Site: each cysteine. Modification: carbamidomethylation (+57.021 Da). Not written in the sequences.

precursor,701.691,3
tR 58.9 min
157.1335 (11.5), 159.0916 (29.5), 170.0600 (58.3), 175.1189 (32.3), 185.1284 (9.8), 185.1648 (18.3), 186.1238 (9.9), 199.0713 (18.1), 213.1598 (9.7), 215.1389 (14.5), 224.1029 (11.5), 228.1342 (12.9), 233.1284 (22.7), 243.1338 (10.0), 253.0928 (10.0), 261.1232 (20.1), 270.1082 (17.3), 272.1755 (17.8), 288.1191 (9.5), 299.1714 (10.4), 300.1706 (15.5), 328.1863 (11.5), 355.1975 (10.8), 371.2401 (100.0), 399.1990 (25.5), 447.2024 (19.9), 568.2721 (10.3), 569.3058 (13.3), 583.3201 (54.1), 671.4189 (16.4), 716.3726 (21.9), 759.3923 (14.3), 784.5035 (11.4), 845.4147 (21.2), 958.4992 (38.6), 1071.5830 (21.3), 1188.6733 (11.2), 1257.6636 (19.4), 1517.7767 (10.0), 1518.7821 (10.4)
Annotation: {"y3 +HDK": 399.1990, "y5 +GI": 569.3058, "y6 +F": 716.3726, "y7 +E": 845.4147, "y8 +L": 958.4992, "y9 +I": 1071.5830, "y10 +W": 1257.6636, "y12 +PY": 1517.7767, "y12²⁺": 759.3923, "b3 +ESA": 288.1191, "b2-H2O": 199.0713, "b3-H2O": 270.1082, "b6-H2O": 568.2721, "ALN internal": 299.1714, "PYW internal": 447.2024, "immonium W": 159.0916, "y12 iso1": 1518.7821}
Candidate peptides:
#1 ESALNAPYWILEFGIHDK	secure
Chemical formula: C99H143N23O28
Monoisotopic mass: 2102.0473 Da
Share of listed intensity explained: 38%
Cleavages seen: 9 of 17

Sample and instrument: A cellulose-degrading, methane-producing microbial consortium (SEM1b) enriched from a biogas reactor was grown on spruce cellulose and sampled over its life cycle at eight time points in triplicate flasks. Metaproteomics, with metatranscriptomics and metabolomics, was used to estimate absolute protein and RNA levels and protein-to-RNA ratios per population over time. Experimental condition: organism: SEM1b microbial consortium (Ruminiclostridium thermocellum, Coprothermobacter proteolyticus, Methanothermobacter thermautotrophicus and others); material: cells from culture; medium: spruce cellulose medium; time: 23 h. The protease here was trypsin. Spectra from Q Exactive, fragmentation method HCD.